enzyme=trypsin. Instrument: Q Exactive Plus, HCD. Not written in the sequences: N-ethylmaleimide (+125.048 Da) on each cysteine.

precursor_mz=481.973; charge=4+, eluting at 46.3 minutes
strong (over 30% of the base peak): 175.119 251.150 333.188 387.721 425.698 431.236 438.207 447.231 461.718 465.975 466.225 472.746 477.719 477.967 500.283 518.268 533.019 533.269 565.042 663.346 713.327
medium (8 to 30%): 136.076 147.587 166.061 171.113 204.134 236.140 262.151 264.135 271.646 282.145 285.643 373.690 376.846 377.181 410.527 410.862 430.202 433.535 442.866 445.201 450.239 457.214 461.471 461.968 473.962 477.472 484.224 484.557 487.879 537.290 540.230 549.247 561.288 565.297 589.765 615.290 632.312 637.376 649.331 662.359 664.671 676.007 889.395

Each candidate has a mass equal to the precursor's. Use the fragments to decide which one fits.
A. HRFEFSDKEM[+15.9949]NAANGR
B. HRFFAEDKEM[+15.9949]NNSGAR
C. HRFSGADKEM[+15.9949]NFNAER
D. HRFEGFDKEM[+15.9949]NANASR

D - HRFEGFDKEM[+15.9949]NANASR. The b and y ions that match come to 3 for A, 2 for B, 2 for C and 11 for D.

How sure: confident, 99%
Fragment ions: 147.587 b2++, 175.119 y1, 262.151 y2, 285.643 b4++, 333.188 y3, 430.202 y4-NH3, 433.535 y11+++, 445.201 b7++, 447.231 y4, 465.975 prec-CH4SO++++, 466.225 prec-CH4SO++++ iso1, 477.472 prec-H2O++++, 477.719 prec-NH3++++, 477.967 prec-NH3++++ iso1, 518.268 y5, 615.290 y6-NH3, 632.312 y6, 889.395 b7